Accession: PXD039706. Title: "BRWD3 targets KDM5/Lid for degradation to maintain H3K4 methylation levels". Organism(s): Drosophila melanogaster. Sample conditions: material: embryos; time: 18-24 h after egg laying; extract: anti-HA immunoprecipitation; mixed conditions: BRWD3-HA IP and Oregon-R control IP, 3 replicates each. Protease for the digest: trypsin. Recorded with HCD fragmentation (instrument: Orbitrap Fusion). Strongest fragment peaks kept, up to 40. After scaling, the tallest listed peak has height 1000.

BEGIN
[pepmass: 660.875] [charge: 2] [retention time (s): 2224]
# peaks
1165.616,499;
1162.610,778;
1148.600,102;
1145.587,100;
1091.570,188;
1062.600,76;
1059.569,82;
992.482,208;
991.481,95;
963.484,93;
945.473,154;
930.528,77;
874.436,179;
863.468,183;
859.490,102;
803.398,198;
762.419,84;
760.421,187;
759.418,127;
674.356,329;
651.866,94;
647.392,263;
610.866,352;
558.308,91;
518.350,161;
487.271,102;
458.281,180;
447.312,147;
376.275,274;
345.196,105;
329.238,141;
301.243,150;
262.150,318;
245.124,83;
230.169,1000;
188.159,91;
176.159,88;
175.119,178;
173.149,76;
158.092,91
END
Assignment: [TMT6plex]-DAAAASAASK[TMT6plex]
Conf.: 0.70
Competing matches: [TMT6plex]-DIEAESAK[TMT6plex] [0.05]
Another sequence also explains some of the peaks.
Measured neutral mass: 1319.735 Da
Fragment matches for the leading candidate:
- 230.169: whole tag
- 345.196: b1
- 376.275: y1
- 487.271: b3
- 558.308: b4